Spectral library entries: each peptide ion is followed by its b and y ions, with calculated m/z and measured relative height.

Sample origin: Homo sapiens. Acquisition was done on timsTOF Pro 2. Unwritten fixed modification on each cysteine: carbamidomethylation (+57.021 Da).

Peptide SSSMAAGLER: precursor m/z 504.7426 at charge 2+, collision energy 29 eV
262.103 29 b3
393.144 24 b4
417.246 21 y3
464.181 33 b5
474.267 62 y4
535.218 30 b6
545.304 67 y5
592.240 19 b7
616.341 100 y6
747.382 86 y7
834.414 80 y8
921.446 9 y9

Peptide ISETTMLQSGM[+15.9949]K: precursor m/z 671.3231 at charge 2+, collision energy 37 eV
431.214 100 b4
438.202 87 y4
532.261 19 b5
663.302 65 b6
810.385 26 y7
904.444 74 b8
1228.555 49 y11

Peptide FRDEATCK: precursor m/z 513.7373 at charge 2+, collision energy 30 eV
307.143 49 y2
548.246 38 b4
608.271 100 y5
619.283 87 b5
720.331 38 b6
880.362 55 b7

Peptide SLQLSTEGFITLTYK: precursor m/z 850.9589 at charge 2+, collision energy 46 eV
329.182 47 b3
411.224 34 y3
442.266 85 b4
625.356 48 y5
738.440 100 y6
885.508 42 y7
942.529 65 y8
1071.572 48 y9
1172.620 73 y10
1259.652 85 y11
1372.736 11 y12

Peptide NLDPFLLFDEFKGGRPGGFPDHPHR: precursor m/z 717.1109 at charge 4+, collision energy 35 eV
228.134 88 b2
343.161 53 b3
409.231 60 y3
546.290 50 y4
661.316 100 y5
693.842 43 y13 2+
757.890 60 y14 2+
875.452 27 b15 2+
895.945 59 y16 2+
1026.993 53 y18 2+
1083.535 34 y19 2+
1116.533 20 y10
1140.077 43 y20 2+
1213.611 22 y21 2+

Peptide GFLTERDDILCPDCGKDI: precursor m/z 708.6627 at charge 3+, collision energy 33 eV
318.181 24 b3
375.224 20 y3
402.681 37 y7 2+
419.229 7 b4
432.245 14 y4
467.717 25 b8 2+
482.697 29 y8 2+
524.259 27 b9 2+
539.239 28 y9 2+
580.801 45 b10 2+
592.276 17 y5
595.781 21 y10 2+
660.816 23 b11 2+
704.373 14 b6
707.303 16 y6
804.356 100 y7
853.380 31 y14 2+
903.904 25 y15 2+
934.427 41 b8
939.430 10 b16 2+
960.445 17 y16 2+
964.386 44 y8
996.943 17 b17 2+
1047.510 76 b9
1077.470 21 y9
1160.595 49 b10
1190.554 7 y10
1320.625 15 b11

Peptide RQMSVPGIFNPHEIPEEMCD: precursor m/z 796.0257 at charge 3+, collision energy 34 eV
294.075 83 y2
378.695 49 b7 2+
425.116 71 y3
503.239 15 b4
508.771 35 b9 2+
554.159 24 y4
565.792 33 b10 2+
602.308 26 b5
747.370 41 b13 2+
756.382 44 b7
759.305 40 y12 2+
780.254 47 y6
803.912 90 b14 2+
852.438 38 b15 2+
869.466 30 b8
892.885 32 y15 2+
893.338 19 y7
916.959 29 b16 2+
981.481 92 b17 2+
1016.535 21 b9
1047.001 100 b18 2+
1130.578 21 b10
1256.492 51 y10
1370.535 17 y11
1493.732 3 b13
1606.816 10 b14

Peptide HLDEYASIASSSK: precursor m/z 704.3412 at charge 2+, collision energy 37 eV
251.150 100 b2
366.177 49 b3
408.209 59 y4
495.220 69 b4
592.330 54 y6
658.283 67 b5
679.362 42 y7
750.399 49 y8
816.352 85 b7
913.463 45 y9
929.436 19 b8
1000.473 55 b9
1042.505 40 y10
1087.505 50 b10
1157.532 9 y11
1174.537 69 b11
1270.616 48 y12

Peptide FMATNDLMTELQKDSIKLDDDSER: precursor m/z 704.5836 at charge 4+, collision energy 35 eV
279.116 75 b2
391.194 55 y3
451.201 39 b4
506.221 52 y4
589.288 46 y10 2+
621.247 100 y5
680.271 49 b6
710.849 7 y12 2+
736.274 100 y6
774.879 77 y13 2+
793.355 72 b7
831.421 64 y14 2+
849.358 42 y7
895.942 55 y15 2+
946.466 50 y16 2+
977.453 32 y8
1011.986 58 y17 2+
1068.528 42 y18 2+
1090.537 18 y9
1126.042 77 y19 2+
1183.063 14 y20 2+

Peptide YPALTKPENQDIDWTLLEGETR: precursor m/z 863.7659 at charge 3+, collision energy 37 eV
276.167 41 y2
332.160 31 b3
405.209 44 y3
445.245 34 b4
462.231 30 y4
546.292 40 b5
552.788 44 y9 2+
571.796 38 b10 2+
591.273 41 y5
629.309 44 b11 2+
666.843 71 y11 2+
674.387 26 b6
685.851 26 b12 2+
704.357 85 y6
743.365 52 b13 2+
788.386 48 y13 2+
817.441 100 y7
836.404 38 b14 2+
845.408 55 y14 2+
886.928 55 b15 2+
900.483 43 b8
918.489 41 y8
943.470 49 b16 2+
958.455 20 y16 2+
1000.012 50 b17 2+
1014.525 31 b9
1022.503 24 y17 2+
1064.533 51 b18 2+
1073.027 21 y18 2+
1093.044 39 b19 2+
1104.568 28 y9
1129.569 40 y19 2+
1142.584 31 b10
1157.566 32 b20 2+
1165.087 48 y20 2+
1219.595 42 y10
1257.611 23 b11
1332.679 35 y11
1370.695 26 b12
1447.706 35 y12
1485.722 6 b13